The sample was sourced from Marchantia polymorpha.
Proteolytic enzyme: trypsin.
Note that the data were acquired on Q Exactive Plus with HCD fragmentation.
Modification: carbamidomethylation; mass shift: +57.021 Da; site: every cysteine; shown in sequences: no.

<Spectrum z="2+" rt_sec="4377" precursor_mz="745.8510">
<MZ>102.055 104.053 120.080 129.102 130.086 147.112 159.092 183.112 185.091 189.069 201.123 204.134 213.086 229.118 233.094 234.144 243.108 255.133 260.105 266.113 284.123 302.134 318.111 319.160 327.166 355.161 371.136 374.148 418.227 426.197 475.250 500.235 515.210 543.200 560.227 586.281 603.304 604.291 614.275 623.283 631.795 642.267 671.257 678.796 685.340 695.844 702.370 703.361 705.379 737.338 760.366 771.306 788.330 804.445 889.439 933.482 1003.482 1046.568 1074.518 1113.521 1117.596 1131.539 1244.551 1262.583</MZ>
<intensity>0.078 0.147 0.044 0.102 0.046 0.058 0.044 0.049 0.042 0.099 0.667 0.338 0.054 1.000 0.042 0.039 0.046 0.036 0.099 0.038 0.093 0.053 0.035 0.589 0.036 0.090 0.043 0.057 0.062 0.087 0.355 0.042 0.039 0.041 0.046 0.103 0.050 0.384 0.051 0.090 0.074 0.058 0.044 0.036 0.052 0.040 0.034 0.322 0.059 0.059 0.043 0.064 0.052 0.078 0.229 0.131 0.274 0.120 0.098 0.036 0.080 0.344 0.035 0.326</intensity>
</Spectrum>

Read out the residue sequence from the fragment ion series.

The uncharged mass of the precursor at m/z 745.8510 (2+) is 1489.687 Da.

Take water plus a proton (19.018) as the start and read the y series from the C-terminus:
y1 147.112: +128.094 = K
y2 204.134: +57.022 = G
y3 319.160: +115.026 = a mass that would fit D
y4 418.227: +99.067 = V
y5 475.250: +57.023 = G
y6 604.291: +129.041 = E
y7 703.361: +99.070 = V
y8 889.439: +186.078 = W
y9 1003.482: +114.043 = N
y10 1074.518: +71.036 = A
y11 1131.539: +57.021 = G
y12 1262.583: +131.044 = M
Gap from the last y ion to MH+: 228.11 = a gap (could be D + L/I, or E + V, or M + P, in either order)

Here is the b series, read from the N-terminus and starting from a proton (1.007):
b2 229.118: +228.111 = a gap (could be D + L/I, or E + V, or M + P, in either order)
b? 788.330: +559.212 = a gap (residues unknown)

So far the sequence reads [228.111]MGANWVEGV[115.026]GK, with masses in place of the unread parts.

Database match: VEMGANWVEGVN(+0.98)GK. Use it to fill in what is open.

VE weighs 228.111, for the gap of 228.111.
N(+0.98) weighs 115.027, for the gap of 115.026.
The peptide's calculated mass is 1489.687 Da.

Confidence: 99%
Identified fragments: 147.11 -> y1 | 204.13 -> y2 | 319.16 -> y3 | 418.23 -> y4 | 475.25 -> y5 | 604.29 -> y6 | 703.36 -> y7 | 889.44 -> y8 | 1003.48 -> y9 | 1074.52 -> y10 | 1131.54 -> y11 | 1262.58 -> y12 | 631.80 -> y12^2+ | 229.12 -> b2 | 788.33 -> b7 | 129.10 -> y1-18 | 130.09 -> y1-17 | 302.13 -> y3-17 | 586.28 -> y6-18 | 1113.52 -> y11-18 | 623.28 -> y12-17^2+ | 771.31 -> b7-17 | 201.12 -> a2 | 737.34 -> precursor-17^2+ | 189.07 -> internal MG | 243.11 -> internal GAN | 260.11 -> internal MGA | 318.11 -> internal EMG | 374.15 -> internal MGAN | 102.06 -> Imm-E | 104.05 -> Imm-M | 159.09 -> Imm-W